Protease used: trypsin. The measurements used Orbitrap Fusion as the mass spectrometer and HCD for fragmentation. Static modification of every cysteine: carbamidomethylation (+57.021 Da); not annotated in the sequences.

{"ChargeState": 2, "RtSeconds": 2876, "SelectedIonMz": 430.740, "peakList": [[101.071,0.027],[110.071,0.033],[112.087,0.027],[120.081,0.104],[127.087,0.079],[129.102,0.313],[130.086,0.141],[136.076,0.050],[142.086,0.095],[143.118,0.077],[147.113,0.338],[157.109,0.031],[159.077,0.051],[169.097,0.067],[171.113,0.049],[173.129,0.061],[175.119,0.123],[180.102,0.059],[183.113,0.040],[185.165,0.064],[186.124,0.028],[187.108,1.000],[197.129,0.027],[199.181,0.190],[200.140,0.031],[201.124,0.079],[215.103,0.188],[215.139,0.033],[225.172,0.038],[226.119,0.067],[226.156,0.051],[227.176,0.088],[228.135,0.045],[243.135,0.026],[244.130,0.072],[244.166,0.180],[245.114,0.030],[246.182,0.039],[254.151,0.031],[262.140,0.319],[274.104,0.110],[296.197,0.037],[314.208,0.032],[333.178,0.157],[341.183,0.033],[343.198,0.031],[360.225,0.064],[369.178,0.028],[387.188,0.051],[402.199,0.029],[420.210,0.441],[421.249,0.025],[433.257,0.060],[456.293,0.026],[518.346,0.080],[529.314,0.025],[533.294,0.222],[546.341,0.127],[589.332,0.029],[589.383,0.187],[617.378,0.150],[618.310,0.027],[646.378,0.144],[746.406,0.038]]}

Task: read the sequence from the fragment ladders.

Converting the precursor at m/z 430.740 (2+) to neutral mass gives 859.465 Da.

With water plus a proton (19.018) as the starting point, the y ladder from the C-terminus reads:
y1 147.113: +128.095 = K
y2 262.140: +115.027 = D
y3 333.178: +71.038 = A
y4 420.210: +87.032 = S
y5 533.294: +113.084 = L/I
y6 646.378: +113.084 = L/I
Intact peptide (MH+) less the final y ion: 214.09 = possibly D + V (order not shown)

These singly charged ions give only part of the sequence: [gap 214.09]LLSADK. Each L may be isoleucine.

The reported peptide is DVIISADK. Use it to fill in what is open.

DV accounts for the 214.09 gap (calc. 214.095).
Total: 859.465 Da calculated, 859.465 Da from the precursor.

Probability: 99%
Matched peaks: y1-H2O (129.10), y1-NH3 (130.09), y1 (147.11), internal SA (159.08), internal IS-CO (173.13), internal IS-H2O (183.11), a2 (187.11), internal II-CO (199.18), internal IS (201.12), b2 (215.10), internal II (227.18), y2-H2O (244.13), y2-NH3 (245.11), y2 (262.14), internal SAD (274.10), internal IIS-H2O (296.20), internal IIS (314.21), y3 (333.18), internal ISAD (387.19), y4-H2O (402.20), y4 (420.21), y5 (533.29), y6 (646.38)